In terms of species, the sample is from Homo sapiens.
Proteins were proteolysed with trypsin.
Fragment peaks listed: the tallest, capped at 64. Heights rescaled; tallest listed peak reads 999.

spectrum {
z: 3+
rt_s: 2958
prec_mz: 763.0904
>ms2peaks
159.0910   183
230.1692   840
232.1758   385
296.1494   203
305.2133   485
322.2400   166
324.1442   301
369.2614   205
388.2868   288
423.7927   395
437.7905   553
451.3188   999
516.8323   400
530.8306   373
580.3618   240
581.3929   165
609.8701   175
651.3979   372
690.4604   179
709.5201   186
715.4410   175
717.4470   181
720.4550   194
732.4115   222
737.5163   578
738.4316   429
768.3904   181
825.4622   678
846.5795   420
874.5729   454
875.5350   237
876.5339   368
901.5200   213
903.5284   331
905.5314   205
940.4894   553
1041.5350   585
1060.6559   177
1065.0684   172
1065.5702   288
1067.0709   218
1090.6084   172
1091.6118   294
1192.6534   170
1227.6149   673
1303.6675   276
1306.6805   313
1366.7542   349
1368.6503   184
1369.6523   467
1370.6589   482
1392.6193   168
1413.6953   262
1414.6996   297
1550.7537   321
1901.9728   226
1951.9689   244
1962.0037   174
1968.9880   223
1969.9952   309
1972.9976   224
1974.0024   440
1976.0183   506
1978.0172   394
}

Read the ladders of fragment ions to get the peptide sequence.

At charge 3+, a precursor m/z of 763.0904 gives a neutral mass of 2286.249 Da.

y ladder as read from the C-terminus, with water plus a proton (19.018) as the base:
y1 451.3188: +432.3010 = K(+304.21)
y2 580.3618: +129.0430 = E
y3 651.3979: +71.0361 = A
y4 738.4316: +87.0337 = S
y5 825.4622: +87.0306 = S
y6 940.4894: +115.0272 = D
y7 1041.5350: +101.0456 = T
y8 1227.6149: +186.0799 = W
y9 1413.6953: +186.0804 = W
y10 1550.7537: +137.0584 = H
What remains between the final y ion and the whole peptide (MH+)? 736.50 = K(+304.21) with the terminal +304.21

b-ion series, N-terminus onward, starting at 1.007 (a proton):
b1 737.5163: +736.5090 = K(+304.21) with the terminal +304.21
b2 874.5729: +137.0566 = H
b3 1060.6559: +186.0830 = W

matched_peptide = (tmtpro)-K(tmtpro)HWWTDSSAEK(tmtpro); calculated_mass = 2286.258 Da.

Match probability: 99%
Matched peaks:
451.3188  y1+ +K(tmtpro)
580.3618  y2+ +E
651.3979  y3+ +A
738.4316  y4+ +S
825.4622  y5+ +S
940.4894  y6+ +D
1041.5350  y7+ +T
1227.6149  y8+ +W
1413.6953  y9+ +W
1550.7537  y10+ +H
737.5163  b1+ +(tmtpro)-K(tmtpro)
369.2614  b1++
874.5729  b2+ +H
437.7905  b2++
1060.6559  b3+ +W
530.8306  b3++
709.5201  a1+
846.5795  a2+
159.0910  imm. W
305.2133  tag ion
1414.6996  y9+ isotope